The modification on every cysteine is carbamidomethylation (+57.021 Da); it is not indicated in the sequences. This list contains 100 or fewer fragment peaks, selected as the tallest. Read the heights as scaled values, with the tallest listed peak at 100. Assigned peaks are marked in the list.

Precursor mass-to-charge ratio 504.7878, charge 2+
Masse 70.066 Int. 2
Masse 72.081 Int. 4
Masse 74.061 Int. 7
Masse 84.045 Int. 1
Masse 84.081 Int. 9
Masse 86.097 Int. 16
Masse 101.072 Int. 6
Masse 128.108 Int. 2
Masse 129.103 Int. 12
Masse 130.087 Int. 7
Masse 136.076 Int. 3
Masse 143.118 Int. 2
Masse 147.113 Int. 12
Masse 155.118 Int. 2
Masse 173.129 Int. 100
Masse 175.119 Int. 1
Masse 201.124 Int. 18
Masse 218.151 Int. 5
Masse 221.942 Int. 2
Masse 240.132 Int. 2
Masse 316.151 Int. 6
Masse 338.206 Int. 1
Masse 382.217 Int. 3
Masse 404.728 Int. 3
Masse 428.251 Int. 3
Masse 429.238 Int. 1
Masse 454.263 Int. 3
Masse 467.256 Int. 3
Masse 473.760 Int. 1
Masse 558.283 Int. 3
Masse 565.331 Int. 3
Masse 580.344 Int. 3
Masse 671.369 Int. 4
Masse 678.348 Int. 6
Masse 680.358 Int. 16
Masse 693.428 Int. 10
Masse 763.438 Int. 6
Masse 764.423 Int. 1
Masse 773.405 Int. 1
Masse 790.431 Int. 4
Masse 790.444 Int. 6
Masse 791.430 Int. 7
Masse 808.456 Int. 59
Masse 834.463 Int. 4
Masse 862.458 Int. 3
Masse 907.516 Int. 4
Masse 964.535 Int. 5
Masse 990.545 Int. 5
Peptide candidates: no peptide assigned
Neutral mass: 1007.561 Da

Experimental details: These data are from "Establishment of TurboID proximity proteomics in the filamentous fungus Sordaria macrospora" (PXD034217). Species sampled: Sordaria macrospora. Experimental condition: material: mycelium; medium: Sordaria Westergaard's medium with 50 nM biotin and 40 mg/L arginine; time: 4 days growth; treatment: biotin boost 10 µM, 30 min; extract: biotin affinity purification (Strep-Tactin). Enzymatic digestion was performed using trypsin. Acquisition was done on Q Exactive HF. Peaks come from MaxQuant's processed lists, in which most multiply charged fragments are given as 1+.